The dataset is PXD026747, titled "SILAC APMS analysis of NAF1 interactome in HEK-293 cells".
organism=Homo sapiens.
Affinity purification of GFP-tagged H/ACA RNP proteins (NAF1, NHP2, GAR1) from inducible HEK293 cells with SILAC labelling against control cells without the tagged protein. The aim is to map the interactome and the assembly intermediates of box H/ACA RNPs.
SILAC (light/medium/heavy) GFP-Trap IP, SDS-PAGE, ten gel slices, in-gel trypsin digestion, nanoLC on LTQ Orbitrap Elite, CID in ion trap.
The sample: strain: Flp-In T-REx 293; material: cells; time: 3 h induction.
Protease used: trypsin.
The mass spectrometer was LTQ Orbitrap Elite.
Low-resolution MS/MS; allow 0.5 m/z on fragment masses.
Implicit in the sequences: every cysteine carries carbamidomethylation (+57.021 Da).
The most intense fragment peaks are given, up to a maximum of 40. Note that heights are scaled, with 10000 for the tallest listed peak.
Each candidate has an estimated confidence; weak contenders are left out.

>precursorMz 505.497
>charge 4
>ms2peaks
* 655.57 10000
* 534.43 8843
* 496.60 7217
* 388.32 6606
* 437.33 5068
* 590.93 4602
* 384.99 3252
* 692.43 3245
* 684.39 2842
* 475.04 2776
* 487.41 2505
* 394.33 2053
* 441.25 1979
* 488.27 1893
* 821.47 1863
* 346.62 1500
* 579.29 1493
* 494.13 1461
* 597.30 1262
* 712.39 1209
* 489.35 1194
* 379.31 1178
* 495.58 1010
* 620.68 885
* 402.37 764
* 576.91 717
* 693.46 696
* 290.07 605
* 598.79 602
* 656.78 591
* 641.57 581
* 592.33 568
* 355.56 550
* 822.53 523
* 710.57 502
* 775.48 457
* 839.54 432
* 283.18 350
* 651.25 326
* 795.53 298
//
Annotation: {"597.30": "y6+", "710.57": "y7+ +L", "534.43": "b10++", "394.33": "b11+++ +I", "655.57": "b12++ +E", "437.33": "b12+++", "475.04": "b13+++ +L", "494.13": "b14+++ +G", "579.29": "y6-H2O+", "590.93": "y11++ or b11++", "821.47": "b8-H2O+ or y8-H2O+"}
Plausible peptides:
- TGVHHYSGNNIELGTACGK[Label:2H(4)] (high, 85%)
Modified residues: a SILAC label on K19; Molecular formula: C84H127[2H]4N27O29S; Monoisotopic mass: 2017.9578 Da; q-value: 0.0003; Protein: Large ribosomal subunit protein eL30 (RPL30, P62888); Position in protein: 69-87; Species: Homo sapiens; Order not fixed by the main ion series: T1-N10, T15-K19